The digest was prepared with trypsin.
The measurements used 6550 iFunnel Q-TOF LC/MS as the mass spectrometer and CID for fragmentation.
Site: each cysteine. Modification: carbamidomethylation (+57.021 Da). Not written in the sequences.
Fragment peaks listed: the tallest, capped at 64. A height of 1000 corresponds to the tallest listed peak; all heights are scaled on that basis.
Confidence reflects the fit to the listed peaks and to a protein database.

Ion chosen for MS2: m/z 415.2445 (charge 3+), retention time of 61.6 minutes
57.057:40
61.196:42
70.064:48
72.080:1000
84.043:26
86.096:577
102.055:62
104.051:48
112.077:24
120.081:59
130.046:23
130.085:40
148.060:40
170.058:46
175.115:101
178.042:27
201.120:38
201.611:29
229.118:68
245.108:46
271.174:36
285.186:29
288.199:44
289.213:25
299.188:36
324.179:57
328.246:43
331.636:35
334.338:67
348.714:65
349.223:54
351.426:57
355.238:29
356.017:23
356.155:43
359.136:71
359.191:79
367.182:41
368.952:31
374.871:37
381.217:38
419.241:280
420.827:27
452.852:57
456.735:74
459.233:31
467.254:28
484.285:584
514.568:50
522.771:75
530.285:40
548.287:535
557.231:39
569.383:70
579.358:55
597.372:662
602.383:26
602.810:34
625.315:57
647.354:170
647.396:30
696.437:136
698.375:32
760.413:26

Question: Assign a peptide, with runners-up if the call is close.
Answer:
- RVVEIVEMLR (very strong)

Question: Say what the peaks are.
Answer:
- 175.115: y1
- 288.199: y2
- 419.241: y3
- 548.287: y4
- 647.354: y5
- 324.179: y5++
- 484.285: b4
- 597.372: b5
- 299.188: b5++
- 696.437: b6
- 271.174: y2-NH3
- 201.611: y3-NH3++
- 467.254: b4-NH3
- 579.358: b5-H2O
- 229.118: int(VE)
- 72.080: imm. V
- 84.043: imm. E-H2O
- 86.096: imm. L/I
- 102.055: imm. E
- 104.051: imm. M

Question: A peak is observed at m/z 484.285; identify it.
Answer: m/z 484.285 is labelled b4, which refers to the first 4 residues (RVVE), charge 1+.

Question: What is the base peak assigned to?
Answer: The identity of the m/z 72.080 peak is imm. V: the immonium ion of valine.